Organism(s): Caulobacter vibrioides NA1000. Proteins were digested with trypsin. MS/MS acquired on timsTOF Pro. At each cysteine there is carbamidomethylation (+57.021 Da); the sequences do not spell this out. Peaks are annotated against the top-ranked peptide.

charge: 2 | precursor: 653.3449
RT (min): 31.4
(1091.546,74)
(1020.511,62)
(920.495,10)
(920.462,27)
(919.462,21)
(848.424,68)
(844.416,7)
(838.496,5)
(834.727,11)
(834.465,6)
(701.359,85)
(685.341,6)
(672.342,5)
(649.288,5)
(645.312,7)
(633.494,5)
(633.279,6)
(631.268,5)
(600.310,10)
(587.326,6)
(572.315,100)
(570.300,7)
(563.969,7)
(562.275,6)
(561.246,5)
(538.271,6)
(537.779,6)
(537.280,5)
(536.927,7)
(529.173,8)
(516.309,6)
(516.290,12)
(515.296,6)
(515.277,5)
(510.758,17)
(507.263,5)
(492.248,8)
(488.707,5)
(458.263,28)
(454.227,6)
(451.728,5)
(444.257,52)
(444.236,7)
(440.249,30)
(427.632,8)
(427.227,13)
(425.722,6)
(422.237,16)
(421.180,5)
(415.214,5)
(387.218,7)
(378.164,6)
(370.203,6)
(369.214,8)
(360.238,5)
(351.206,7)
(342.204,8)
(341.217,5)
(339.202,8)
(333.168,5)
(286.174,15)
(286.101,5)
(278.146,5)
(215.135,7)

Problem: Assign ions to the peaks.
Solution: y4 at 444.26, y5 at 515.30, y6 at 572.32, y7 at 701.36, y8 at 848.42, y9 at 919.46, y10 at 1020.51, y10++ at 510.76, y11 at 1091.55, b2 at 215.14, b3 at 286.17, b4 at 387.22, b5 at 458.26, y4-NH3 at 427.23, y6-NH3++ at 278.15, y9-NH3++ at 451.73, y11-H2O++ at 537.28, b4-H2O at 369.21, b5-H2O at 440.25, b6-H2O at 587.33, b9-H2O at 844.42, y11-H2O++ 13C at 537.78

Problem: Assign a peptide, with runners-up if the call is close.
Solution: TLATAFEGAPATR [0.99]

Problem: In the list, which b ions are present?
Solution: b2, b3, b4 and b5.

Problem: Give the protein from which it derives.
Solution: TetR-family transcriptional regulator (CCNA_00959, A0A0H3C519), residues 98 to 110.

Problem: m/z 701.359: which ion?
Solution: The ion observed at m/z 701.359 is y7. It represents the last 7 residues (EGAPATR), charge 1+.

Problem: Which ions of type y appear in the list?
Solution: y4, y5, y6, y7, y8, y9, y10 and y11.